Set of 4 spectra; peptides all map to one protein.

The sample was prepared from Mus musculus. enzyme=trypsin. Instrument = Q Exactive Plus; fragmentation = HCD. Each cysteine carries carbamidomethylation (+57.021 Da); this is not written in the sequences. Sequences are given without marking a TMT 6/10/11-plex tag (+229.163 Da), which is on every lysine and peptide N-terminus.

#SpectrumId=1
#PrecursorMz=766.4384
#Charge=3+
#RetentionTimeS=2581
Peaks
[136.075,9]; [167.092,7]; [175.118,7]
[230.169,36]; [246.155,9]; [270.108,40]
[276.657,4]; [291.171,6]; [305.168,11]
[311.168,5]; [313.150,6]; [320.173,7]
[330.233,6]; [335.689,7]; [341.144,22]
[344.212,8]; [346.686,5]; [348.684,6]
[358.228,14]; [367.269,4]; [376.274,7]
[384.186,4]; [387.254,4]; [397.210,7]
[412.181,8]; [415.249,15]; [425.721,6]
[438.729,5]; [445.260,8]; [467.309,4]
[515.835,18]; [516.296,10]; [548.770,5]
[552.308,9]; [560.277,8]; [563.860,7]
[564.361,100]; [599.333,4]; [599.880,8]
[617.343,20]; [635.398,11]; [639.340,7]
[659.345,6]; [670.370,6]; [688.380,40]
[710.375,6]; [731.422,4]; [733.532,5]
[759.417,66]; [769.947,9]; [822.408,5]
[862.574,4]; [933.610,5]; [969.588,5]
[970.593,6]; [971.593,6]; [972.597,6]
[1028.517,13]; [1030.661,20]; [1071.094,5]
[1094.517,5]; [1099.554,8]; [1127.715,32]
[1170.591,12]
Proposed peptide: QSATAAPGDAAPPAEKK
Posterior probability: 0.99
Interpreted peaks:
mz,ion
230.169,tag ion
270.108,internal-PGD
330.233,a1+
341.144,internal-APGD
358.228,b1+
367.269,y2++
376.274,y1+
412.181,internal-PGDAA
445.260,b2+
467.309,y4++
515.835,y5++
516.296,b3+
564.361,y6++
599.333,b4-H2O+
599.880,y7++
617.343,b4+
635.398,y8++
670.370,b5-H2O+
688.380,b5+
731.422,a6+
733.532,y2+
759.417,b6+
769.947,y11++
862.574,y3+
933.610,y4+
1028.517,b9+
1030.661,y5+
1099.554,b10+
1127.715,y6+
1170.591,b11+

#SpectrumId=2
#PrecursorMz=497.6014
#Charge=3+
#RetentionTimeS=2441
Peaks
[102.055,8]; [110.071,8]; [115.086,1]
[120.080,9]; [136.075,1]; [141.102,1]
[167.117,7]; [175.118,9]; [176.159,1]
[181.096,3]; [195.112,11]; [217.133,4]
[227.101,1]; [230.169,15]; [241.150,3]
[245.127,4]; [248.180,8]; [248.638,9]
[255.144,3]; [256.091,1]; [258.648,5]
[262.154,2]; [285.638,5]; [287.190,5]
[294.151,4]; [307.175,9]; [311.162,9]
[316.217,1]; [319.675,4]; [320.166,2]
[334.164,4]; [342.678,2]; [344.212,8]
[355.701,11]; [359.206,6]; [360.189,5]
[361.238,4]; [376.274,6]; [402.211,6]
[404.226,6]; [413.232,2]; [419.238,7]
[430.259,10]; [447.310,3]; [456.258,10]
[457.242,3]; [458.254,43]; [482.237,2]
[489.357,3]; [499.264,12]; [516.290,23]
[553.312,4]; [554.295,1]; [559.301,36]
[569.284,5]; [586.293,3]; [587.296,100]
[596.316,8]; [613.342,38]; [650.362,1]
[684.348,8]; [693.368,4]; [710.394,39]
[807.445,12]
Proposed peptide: GGNEPPPPPPFR
Posterior probability: 0.99
Interpreted peaks:
mz,ion
102.055,Imm-E
120.080,Imm-F
167.117,internal-PP-CO
175.118,y1+
195.112,internal-PP
217.133,internal-PF-CO
227.101,internal-EP
230.169,tag ion
245.127,internal-PF
258.648,y4++
287.190,b1+
307.175,y5++
316.217,a2+
344.212,b2+
355.701,y6++
402.211,y3-NH3+
404.226,y7++
419.238,y3+
430.259,a3+
458.254,b3+
499.264,y4-NH3+
516.290,y4+
559.301,a4+
569.284,b4-H2O+
587.296,b4+
596.316,y5-NH3+
613.342,y5+
684.348,b5+
693.368,y6-NH3+
710.394,y6+
807.445,y7+

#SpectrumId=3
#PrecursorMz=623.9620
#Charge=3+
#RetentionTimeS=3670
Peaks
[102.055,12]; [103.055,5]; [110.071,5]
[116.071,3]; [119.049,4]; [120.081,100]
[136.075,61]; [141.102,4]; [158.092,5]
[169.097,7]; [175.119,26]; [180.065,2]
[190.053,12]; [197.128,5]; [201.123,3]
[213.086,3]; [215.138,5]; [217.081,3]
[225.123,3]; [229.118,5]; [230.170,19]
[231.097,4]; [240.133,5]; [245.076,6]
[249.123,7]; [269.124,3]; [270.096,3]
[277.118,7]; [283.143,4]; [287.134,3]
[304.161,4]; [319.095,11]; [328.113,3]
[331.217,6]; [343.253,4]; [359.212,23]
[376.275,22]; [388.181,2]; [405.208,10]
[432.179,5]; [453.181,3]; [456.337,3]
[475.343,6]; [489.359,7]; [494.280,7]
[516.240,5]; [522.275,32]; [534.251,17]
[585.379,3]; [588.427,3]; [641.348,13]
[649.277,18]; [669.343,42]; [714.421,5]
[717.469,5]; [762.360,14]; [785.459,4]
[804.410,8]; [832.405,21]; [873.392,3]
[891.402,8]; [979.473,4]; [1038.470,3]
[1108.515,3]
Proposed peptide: EYFYFELDETER
Posterior probability: 0.99
Interpreted peaks:
mz,ion
102.055,Imm-E
120.081,Imm-F
136.075,Imm-Y
158.092,y1-NH3+
175.119,y1+
201.123,internal-LD-CO
213.086,internal-ET-H2O
217.081,internal-DE-CO
229.118,internal-LD
230.170,tag ion
231.097,internal-ET
245.076,internal-DE
249.123,internal-FE-CO
277.118,internal-FE
287.134,y2-NH3+
304.161,y2+
331.217,a1+
359.212,b1+
388.181,y3-NH3+
405.208,y3+
494.280,a2+
516.240,y4-H2O+
522.275,b2+
534.251,y4+
641.348,a3+
649.277,y5+
669.343,b3+
762.360,y6+
804.410,a4+
832.405,b4+
873.392,y7-H2O+
891.402,y7+
979.473,b5+
1038.470,y8+
1108.515,b6+

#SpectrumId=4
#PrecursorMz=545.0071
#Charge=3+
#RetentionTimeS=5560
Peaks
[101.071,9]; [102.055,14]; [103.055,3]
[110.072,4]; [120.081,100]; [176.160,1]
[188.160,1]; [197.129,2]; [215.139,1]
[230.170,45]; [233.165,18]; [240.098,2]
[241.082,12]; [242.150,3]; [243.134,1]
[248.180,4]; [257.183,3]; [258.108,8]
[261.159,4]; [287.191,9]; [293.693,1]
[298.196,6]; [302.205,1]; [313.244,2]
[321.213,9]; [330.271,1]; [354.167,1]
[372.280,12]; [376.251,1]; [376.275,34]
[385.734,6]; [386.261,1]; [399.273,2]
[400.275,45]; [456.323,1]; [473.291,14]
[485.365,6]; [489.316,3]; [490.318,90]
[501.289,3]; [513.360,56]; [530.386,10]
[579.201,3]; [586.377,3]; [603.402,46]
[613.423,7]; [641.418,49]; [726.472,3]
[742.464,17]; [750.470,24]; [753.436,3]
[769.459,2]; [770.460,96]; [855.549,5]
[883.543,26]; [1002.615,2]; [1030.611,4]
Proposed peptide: GILQELFLNK
Posterior probability: 0.99
Interpreted peaks:
mz,ion
101.071,Imm-Q
102.055,Imm-E
120.081,Imm-F
215.139,internal-EL-CO
230.170,tag ion
233.165,internal-LF-CO
240.098,internal-QE-H2O
242.150,internal-LQ
243.134,internal-EL
258.108,internal-QE
261.159,internal-LF
287.191,b1+
293.693,y3-NH3++
302.205,y3++
372.280,a2+
376.275,y1+
400.275,b2+
473.291,y2-NH3+
485.365,a3+
490.318,y2+
513.360,b3+
586.377,y3-NH3+
603.402,y3+
613.423,a4+
641.418,b4+
742.464,a5+
750.470,y4+
753.436,b5-NH3+
770.460,b5+
855.549,a6+
883.543,b6+
1002.615,a7+
1030.611,b7+

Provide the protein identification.
Serine/threonine-protein phosphatase 1 regulatory subunit 10 (Ppp1r10, Q80W00).

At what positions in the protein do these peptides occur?
QSATAAPGDAAPPAEKK (246-262), EYFYFELDETER (409-420), GILQELFLNK (492-501), GGNEPPPPPPFR (711-722).

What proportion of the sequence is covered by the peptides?
Sequence coverage: 51/888 residues, 6%.